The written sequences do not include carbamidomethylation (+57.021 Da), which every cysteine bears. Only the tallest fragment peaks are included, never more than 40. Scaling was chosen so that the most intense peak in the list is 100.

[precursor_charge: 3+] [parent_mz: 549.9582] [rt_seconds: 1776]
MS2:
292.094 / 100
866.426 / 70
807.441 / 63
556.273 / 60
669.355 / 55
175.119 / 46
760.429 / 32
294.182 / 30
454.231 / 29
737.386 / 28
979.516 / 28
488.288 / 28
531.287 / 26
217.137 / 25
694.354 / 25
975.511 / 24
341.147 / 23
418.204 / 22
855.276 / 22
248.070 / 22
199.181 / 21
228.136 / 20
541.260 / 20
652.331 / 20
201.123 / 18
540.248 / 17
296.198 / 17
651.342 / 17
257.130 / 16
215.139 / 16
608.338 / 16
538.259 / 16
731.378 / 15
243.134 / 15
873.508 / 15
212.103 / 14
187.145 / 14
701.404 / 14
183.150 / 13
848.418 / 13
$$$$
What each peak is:
- y2 +FK, 294.182
- y5 +NSI, 608.338
- y6 +E, 737.386
- y7 +E, 866.426
- y8 +I, 979.516
- b5, 556.273
- b6 +L, 669.355
- y7-H2O, 848.418
- b5-H2O, 538.259
- b6-H2O, 651.342
- b6-NH3, 652.331
- internal PNE, 341.147
- internal PNEL, 454.231
Sequence: KSPNELIEENSIFK - 0.90
PTMs: none | Elemental formula: C73H118N18O25 | Calculated mass: 1646.8516 Da | Matched intensity: 37% | Measured neutral mass: 1646.853 Da

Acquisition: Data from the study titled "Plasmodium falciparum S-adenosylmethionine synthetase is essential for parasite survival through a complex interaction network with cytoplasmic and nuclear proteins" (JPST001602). Recorded for this sample: organism: Plasmodium falciparum; strain: NF54; extract: streptavidin pull-down of biotinylated proteins; method: nanoLC-MS/MS Orbitrap Exploris 480 DDA positive mode. The protease used was trypsin. Frag. method: HCD.